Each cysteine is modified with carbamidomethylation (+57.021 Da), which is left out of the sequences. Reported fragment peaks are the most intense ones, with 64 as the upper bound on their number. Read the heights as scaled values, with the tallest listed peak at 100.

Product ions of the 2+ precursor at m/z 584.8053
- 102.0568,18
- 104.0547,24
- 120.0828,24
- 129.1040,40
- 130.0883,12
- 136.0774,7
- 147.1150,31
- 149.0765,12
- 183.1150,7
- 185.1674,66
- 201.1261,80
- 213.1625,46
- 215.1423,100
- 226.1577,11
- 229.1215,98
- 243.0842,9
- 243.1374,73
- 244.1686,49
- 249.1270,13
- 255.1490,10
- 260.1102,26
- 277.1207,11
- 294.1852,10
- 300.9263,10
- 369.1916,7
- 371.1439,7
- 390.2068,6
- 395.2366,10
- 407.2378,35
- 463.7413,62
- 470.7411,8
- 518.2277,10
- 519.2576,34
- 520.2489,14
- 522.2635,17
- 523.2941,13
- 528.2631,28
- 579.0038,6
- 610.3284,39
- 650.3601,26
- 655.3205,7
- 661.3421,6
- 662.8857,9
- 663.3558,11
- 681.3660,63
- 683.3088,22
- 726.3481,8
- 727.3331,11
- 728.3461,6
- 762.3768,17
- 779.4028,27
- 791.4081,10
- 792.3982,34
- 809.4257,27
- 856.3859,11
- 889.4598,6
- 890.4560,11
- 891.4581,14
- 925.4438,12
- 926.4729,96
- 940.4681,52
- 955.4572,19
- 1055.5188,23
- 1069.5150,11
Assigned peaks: 147.1150 [y1+ +K] | 244.1686 [y2+ +P] | 407.2378 [y3+ +Y] | 522.2635 [y4+ +D] | 650.3601 [y5+ +K] | 779.4028 [y6+ +E] | 926.4729 [y7+ +F] | 463.7413 [y7++] | 1055.5188 [y8+ +E] | 528.2631 [y8++] | 243.1374 [b2+ +LE] | 390.2068 [b3+ +F] | 762.3768 [b6+ +EKD] | 925.4438 [b7+ +Y] | 129.1040 [y1-H2O+] | 130.0883 [y1-NH3+] | 226.1577 [y2-H2O+] | 519.2576 [y8-H2O++] | 215.1423 [a2+] | 520.2489 [internal-FEKD] | 102.0568 [immonium E] | 120.0828 [immonium F] | 136.0774 [immonium Y]
Call: LEFEKDYPK
Confidence: high, 99%
Alternatives: none in contention
Mods: none | Formula: C55H81N11O17 | Calculated mass: 1167.5812 Da | Error: +12.7 ppm | Share of listed intensity explained: 47% | Bonds covered: 8 of 8 | Measured neutral mass: 1167.596 Da | Order not shown by the fragments: none

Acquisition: The sample: material: bacterial cells; medium: meat simulation medium; time: exponential growth phase. Proteolytic enzyme: trypsin. Tandem mass spectra were obtained on Q Exactive HF-X by means of HCD fragmentation.